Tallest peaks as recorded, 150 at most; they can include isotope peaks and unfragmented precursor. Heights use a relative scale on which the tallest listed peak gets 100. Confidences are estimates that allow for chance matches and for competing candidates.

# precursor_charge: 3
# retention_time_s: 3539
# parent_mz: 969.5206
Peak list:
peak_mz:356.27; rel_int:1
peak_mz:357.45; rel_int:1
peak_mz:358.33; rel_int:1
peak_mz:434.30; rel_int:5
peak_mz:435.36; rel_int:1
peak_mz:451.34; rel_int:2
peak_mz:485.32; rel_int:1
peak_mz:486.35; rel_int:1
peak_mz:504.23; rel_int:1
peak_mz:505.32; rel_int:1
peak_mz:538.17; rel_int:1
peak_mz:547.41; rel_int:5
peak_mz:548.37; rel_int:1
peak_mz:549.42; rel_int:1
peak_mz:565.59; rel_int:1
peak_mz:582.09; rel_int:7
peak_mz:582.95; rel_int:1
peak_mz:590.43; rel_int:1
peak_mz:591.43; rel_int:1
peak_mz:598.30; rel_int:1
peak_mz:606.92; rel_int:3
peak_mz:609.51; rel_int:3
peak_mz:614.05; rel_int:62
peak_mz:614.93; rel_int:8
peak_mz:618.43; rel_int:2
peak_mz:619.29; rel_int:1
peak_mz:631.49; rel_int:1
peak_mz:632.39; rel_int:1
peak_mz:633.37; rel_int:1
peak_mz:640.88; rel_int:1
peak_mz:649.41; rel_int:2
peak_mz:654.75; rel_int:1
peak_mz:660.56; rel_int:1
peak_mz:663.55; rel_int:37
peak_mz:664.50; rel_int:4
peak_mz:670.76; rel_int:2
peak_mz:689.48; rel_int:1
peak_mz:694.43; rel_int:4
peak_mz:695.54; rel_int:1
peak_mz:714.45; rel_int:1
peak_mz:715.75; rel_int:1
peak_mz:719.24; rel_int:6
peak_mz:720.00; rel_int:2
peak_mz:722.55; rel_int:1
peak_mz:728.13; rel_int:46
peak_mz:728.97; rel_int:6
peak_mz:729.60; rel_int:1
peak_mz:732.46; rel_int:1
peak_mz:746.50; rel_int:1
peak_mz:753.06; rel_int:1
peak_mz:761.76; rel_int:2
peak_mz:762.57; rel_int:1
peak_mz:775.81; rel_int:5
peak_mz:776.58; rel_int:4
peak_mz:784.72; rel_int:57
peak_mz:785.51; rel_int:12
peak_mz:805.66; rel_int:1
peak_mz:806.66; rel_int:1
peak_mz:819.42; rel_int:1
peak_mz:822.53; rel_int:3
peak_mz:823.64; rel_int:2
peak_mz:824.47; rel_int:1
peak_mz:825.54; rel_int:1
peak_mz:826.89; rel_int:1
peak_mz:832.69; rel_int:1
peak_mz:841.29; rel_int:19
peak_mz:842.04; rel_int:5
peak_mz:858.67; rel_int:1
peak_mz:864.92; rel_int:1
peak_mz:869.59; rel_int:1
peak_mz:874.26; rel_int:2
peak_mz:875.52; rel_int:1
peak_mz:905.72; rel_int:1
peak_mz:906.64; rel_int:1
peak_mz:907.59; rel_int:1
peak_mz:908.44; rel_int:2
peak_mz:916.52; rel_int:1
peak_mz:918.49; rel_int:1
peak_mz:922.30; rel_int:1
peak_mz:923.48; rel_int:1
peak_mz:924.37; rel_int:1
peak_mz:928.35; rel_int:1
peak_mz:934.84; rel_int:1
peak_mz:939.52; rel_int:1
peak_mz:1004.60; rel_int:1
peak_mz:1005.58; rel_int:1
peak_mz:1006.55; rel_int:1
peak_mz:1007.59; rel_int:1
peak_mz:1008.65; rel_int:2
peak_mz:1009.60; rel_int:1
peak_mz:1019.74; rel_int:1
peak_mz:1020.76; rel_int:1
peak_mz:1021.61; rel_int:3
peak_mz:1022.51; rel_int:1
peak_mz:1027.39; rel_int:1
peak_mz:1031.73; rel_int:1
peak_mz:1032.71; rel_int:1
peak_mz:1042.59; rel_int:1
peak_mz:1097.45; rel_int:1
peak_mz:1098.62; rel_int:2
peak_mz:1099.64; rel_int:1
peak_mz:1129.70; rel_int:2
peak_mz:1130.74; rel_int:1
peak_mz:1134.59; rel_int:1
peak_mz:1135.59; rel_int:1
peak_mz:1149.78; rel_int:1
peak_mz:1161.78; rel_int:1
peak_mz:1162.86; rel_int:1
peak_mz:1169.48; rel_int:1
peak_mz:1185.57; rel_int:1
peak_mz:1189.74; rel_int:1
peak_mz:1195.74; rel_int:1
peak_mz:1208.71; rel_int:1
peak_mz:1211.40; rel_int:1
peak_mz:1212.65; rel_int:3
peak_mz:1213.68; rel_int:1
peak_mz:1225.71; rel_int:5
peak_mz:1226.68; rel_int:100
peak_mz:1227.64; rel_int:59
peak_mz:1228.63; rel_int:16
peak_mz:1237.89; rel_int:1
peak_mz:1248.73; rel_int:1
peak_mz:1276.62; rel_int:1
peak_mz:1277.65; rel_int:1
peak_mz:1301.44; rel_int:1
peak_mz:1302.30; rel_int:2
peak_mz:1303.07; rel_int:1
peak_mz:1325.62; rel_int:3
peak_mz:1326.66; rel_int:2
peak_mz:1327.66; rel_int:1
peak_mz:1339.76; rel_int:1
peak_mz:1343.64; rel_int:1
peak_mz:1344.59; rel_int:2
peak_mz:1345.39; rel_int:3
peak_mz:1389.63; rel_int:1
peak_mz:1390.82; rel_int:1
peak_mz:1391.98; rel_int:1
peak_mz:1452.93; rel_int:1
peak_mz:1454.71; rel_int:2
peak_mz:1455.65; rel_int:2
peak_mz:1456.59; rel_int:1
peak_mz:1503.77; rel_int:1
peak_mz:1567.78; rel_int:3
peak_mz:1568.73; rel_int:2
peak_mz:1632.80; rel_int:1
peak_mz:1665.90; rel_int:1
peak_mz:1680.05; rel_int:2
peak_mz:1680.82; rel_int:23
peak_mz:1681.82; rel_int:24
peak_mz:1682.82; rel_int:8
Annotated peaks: [(434.30, "b1"), (435.36, "b1 isotope"), (451.34, "y1"), (547.41, "b2"), (548.37, "b2 isotope"), (609.51, "y3"), (614.05, "y8++"), (663.55, "b8++"), (694.43, "b3"), (695.54, "b3 isotope"), (728.13, "b9++"), (784.72, "b10++"), (822.53, "b4"), (841.29, "b11++"), (1098.62, "b6"), (1099.64, "b6 isotope"), (1129.70, "y7"), (1130.74, "y7 isotope"), (1212.65, "b7"), (1213.68, "b7 isotope"), (1226.68, "y8"), (1227.64, "y8 isotope"), (1325.62, "b8"), (1326.66, "b8 isotope"), (1454.71, "b9"), (1455.65, "b9 isotope"), (1567.78, "b10"), (1568.73, "b10 isotope"), (1680.82, "b11"), (1681.82, "b11 isotope")]
Best candidate: (+304.21)-ELFQEM(+15.99)NIELIPPYM(+15.99)IASK(+304.21) 99%
Mods: an iTRAQ 8-plex tag on the N-terminus, oxidation on M6, oxidation on M15 and an iTRAQ 8-plex tag on K19 | Chemical formula: C118[13C]14H212N28[15N]2O38S2 | Calculated mass: 2905.5431 Da | Precursor mass error: -1.1 ppm | Bond coverage: 13 of 18 | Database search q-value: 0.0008

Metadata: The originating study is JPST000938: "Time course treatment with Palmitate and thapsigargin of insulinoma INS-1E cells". This sample is of Rattus rattus origin. Sample details: material: INS-1E insulinoma cells; strain: INS-1E. enzyme=trypsin. Note that the data were acquired on LTQ Orbitrap Velos with CID fragmentation. Fragment tolerance: 0.5 m/z.